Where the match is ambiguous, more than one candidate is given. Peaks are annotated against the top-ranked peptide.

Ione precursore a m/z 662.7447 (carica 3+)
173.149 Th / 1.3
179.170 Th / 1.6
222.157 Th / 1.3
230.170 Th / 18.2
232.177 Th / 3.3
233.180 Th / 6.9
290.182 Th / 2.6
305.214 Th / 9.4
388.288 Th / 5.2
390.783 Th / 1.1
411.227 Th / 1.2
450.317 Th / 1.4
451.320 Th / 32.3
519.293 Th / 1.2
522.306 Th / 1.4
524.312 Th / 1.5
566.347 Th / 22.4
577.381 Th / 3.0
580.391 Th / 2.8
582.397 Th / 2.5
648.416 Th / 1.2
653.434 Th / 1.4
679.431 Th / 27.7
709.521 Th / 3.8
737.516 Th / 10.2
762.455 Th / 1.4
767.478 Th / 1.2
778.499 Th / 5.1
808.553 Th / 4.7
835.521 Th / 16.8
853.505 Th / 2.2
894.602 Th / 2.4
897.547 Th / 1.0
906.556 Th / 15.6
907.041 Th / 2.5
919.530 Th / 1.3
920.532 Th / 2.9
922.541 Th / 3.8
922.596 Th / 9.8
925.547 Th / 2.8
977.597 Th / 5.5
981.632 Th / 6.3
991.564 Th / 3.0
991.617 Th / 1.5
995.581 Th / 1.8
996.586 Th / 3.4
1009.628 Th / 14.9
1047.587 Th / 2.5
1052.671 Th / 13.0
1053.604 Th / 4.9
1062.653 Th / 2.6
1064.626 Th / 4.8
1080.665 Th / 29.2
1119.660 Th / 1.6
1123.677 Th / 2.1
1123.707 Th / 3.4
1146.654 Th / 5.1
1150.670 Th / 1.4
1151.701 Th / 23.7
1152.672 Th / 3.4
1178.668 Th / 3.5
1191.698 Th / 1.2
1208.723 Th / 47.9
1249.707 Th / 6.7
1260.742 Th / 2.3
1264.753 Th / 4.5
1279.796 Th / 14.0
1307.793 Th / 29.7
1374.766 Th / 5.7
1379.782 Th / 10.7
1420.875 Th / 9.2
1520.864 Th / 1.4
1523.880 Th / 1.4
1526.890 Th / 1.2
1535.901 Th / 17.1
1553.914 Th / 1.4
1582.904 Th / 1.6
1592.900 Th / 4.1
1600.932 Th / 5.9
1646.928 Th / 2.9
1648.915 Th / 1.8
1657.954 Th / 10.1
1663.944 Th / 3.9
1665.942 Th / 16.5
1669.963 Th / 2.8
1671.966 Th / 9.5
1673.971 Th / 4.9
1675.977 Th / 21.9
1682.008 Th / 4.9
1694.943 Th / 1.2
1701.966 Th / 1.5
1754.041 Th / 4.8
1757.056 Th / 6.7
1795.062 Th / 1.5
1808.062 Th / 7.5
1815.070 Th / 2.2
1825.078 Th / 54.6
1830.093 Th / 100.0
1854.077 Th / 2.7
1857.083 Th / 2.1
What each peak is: 451.320 = y1 +K(tmtpro), 566.347 = y2 +D, 679.431 = y3 +L, 778.499 = y4 +V, 835.521 = y5 +G, 906.556 = y6 +A, 977.597 = y7 +A, 1064.626 = y8 +S, 1178.668 = y9 +N, 1249.707 = y10 +A, 737.516 = b1 +(tmtpro)-K(tmtpro), 808.553 = b2 +A, 922.596 = b3 +N, 1009.628 = b4 +S, 1080.665 = b5 +A, 1151.701 = b6 +A, 1208.723 = b7 +G, 1307.793 = b8 +V, 1420.875 = b9 +L, 1535.901 = b10 +D, 991.617 = b4-H2O, 1062.653 = b5-H2O, 1191.698 = b7-NH3, 709.521 = a1, 894.602 = a3, 981.632 = a4, 1052.671 = a5, 1123.707 = a6, 1279.796 = a8, 305.214 = intact tag
Possible identities:
  (tmtpro)-K(tmtpro)ANSAAGVLDK(tmtpro) | high, 99%
Chemical formula: C69[13C]21H155N17[15N]6O25
Species: Python bivittatus
Precursor neutral mass: 1985.212 Da
Termini: one end was not made by the enzyme
Stretches of unproven order: none

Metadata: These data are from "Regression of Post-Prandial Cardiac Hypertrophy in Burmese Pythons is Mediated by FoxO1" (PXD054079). Sample source (organism): Python bivittatus. Conditions of this sample: material: heart ventricle tissue; mixed: pooled feeding timepoints (TMT multiplex). Digestion enzyme: trypsin. Spectra from Q Exactive HF-X. These are deconvoluted peaks, so an ion of higher charge, the precursor included, can appear at its 1+ m/z.